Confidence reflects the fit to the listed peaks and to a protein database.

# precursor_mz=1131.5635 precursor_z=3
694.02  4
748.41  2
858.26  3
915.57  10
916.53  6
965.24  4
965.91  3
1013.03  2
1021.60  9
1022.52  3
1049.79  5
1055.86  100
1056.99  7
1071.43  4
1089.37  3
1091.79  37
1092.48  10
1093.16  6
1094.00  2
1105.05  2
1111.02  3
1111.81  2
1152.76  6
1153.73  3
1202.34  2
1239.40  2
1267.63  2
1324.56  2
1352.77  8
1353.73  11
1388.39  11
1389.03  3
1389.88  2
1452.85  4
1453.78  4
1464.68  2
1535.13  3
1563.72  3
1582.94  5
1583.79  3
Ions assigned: 748.41 [y5+]; 694.02 [y11++]; 858.26 [y15++]; 915.57 [y16++]; 965.24 [y17++]; 1021.60 [y18++]; 1352.77 [y24++]; 1388.39 [y25++]; 1452.85 [y26++]; 1582.94 [y28++]; 1055.86 [y28+++]; 1464.68 [b13+]; 1563.72 [b14+]; 1267.63 [y10-H2O+]
Leading candidate: DLPYEAGDEVYVLVN(deam)SLGATPVLDLHIC(cam)YR
Confidence in the match: more likely than not, 75%
Neutral mass: 3391.669 Da

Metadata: Source species: Eubacterium limosum. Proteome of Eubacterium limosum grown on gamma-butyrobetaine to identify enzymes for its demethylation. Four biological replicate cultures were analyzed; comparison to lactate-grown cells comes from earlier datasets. Sample details: strain: ATCC 8486; genome: CP019962.1; material: cells; treatment: gamma-butyrobetaine as growth substrate; dose: 50 mM; medium: defined anaerobic low salt medium. Digestion: trypsin. Spectra from Orbitrap Fusion. MS2 resolution: low (0.5 m/z tolerance).